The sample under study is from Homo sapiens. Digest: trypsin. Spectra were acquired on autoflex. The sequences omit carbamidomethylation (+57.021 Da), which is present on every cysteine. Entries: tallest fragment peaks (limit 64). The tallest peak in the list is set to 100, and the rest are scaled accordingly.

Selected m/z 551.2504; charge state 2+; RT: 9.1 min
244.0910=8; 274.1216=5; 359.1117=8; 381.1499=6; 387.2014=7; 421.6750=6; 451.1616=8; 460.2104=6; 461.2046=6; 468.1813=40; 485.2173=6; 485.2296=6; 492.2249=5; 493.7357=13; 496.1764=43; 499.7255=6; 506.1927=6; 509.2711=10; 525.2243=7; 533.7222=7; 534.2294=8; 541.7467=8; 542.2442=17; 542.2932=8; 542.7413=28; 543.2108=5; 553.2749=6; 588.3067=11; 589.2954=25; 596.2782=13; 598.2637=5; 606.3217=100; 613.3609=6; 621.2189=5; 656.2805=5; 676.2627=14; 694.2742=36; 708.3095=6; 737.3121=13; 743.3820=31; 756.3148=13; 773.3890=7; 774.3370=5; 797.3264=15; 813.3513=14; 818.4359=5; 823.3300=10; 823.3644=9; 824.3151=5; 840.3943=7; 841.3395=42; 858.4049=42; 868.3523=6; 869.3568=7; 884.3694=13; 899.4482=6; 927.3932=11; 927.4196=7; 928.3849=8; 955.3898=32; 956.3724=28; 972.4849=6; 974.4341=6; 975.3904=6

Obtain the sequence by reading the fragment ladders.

From precursor m/z 551.2504 and charge 2+, the neutral mass comes to 1100.486 Da.

y series from the C-terminal end, starting value H2O + H+ (19.018):
y 509.2711: +490.2533 = a gap, left open
y 606.3217: +97.0506 = P
y 743.3820: +137.0603 = H
y 858.4049: +115.0229 = D
From the end of the y ladder to the whole peptide (MH+): 243.09 = a gap that fits D + Q, or E + N, or G + W (order open)

b series, N-terminal residue first, counted from a proton (1.007):
b2 244.0910: +243.0837 = a gap that fits D + Q, or E + N, or G + W (order open)
b4 496.1764: +252.0854 = a gap that fits D + H (order open)
b6 694.2742: +198.0978 = a gap that fits P + T (order open)
b7 841.3395: +147.0653 = F
b8 955.3898: +114.0503 = N
Interval from the last b ion to the full peptide (MH+ less H2O): 128.09 = K

Given the precursor mass, the b ion at 694.2742 and the y ion at 509.2711 break bonds that are 101.04 apart: T

Result: (243.0837 Da)DHPTFNK, incomplete where a mass is shown.

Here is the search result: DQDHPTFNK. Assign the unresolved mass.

243.0837 = DQ (calculated 243.086)
Calculated mass 1100.489 Da; observed 1100.486 Da.

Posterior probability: 99%
Identified fragments:
509.2711  y4
606.3217  y5
743.3820  y6
858.4049  y7
493.7357  y8++
244.0910  b2
496.1764  b4
694.2742  b6
841.3395  b7
955.3898  b8
588.3067  y5-H2O
589.2954  y5-NH3
840.3943  y7-H2O
485.2296  y8-NH3++
676.2627  b6-H2O
823.3300  b7-H2O
824.3151  b7-NH3
468.1813  a4
813.3513  a7
927.3932  a8
542.2442  precursor-H2O++
542.7413  precursor-NH3++
381.1499  internal QDH